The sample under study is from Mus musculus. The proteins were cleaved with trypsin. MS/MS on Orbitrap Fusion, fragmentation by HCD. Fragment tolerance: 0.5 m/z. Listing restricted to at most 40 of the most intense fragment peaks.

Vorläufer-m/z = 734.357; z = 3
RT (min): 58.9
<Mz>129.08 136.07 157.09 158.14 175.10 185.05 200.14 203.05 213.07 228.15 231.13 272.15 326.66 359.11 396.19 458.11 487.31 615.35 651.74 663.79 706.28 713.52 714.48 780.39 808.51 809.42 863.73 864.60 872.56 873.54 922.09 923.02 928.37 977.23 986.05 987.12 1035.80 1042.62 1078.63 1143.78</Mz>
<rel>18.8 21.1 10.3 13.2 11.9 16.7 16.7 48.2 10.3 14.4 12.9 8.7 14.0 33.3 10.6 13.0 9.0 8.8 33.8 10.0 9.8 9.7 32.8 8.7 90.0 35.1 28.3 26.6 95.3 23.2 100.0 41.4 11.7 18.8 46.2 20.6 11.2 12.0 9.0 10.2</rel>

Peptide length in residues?
Length: 19 residues.

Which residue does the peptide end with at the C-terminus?
R = arginine.

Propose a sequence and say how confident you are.
MVQVQGMTGNIQFDTYGRR
Confidence in the match: 99%

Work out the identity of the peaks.
imm. Y (136.07); y1-H2O (157.09); y1-NH3 (158.14); y1 (175.10); a2 (203.05); b2-H2O (213.07); b2 (231.13); y5^2+ (326.66); b3 (359.11); a6 or y16^3+ (615.35); y11^2+ (663.79); y12^2+ (714.48); y14^2+ (808.51); y15^2+ (872.56); y16^2+ (922.09); y17^2+ (986.05); y18^2+ (1035.80); y8 (1042.62)

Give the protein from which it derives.
Glutamate receptor 3 (Gria3, Q9Z2W9), residues 354 to 372.

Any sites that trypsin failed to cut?
The number of missed sites is 1: after R18.

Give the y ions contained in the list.
y1, y5, y8, y11, y12, y14, y15, y16, y17 and y18.

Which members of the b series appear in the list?
b2 and b3.